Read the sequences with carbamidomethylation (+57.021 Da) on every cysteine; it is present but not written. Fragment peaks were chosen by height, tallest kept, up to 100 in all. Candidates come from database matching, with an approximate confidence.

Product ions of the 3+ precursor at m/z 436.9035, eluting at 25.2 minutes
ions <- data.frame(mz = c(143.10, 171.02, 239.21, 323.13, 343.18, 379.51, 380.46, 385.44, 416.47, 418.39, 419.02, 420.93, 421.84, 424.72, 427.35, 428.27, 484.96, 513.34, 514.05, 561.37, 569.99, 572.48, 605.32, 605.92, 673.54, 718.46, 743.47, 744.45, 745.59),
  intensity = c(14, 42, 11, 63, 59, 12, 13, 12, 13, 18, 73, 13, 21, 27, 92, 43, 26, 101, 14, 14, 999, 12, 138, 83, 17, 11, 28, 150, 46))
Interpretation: VALGIHGEDLER - 99%
Modified residues: none
Elemental formula: C56H93N17O19
Calculated mass: 1307.6834 Da
Bonds covered: 4 of 11
Protein: Ribonucleoside-diphosphate reductase large subunit (RNR1, O15909)
Location: 184-195
Organism: Trypanosoma brucei
Neutral mass: 1307.689 Da
Order not shown by the fragments: I5-R12
Peak identities: 569.99 y10(2+) | 605.32 y11(2+) | 513.34 y9(2+) | 323.13 b4-H2O | 171.02 b2 | 484.96 y8(2+)

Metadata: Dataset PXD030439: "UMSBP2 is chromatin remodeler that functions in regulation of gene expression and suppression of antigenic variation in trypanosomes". Biological source: Trypanosoma brucei. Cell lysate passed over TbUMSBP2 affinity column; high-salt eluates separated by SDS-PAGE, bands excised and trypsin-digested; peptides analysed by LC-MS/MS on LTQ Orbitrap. Sample conditions: material: cell lysate; treatment: affinity pull-down with TbUMSBP2 bait; extract: high-salt eluate, SDS-PAGE gel band, tryptic digest. The enzyme used for digestion was trypsin. Spectra were recorded on LTQ Orbitrap using CID fragmentation. Low-resolution MS/MS; allow 0.5 m/z on fragment masses.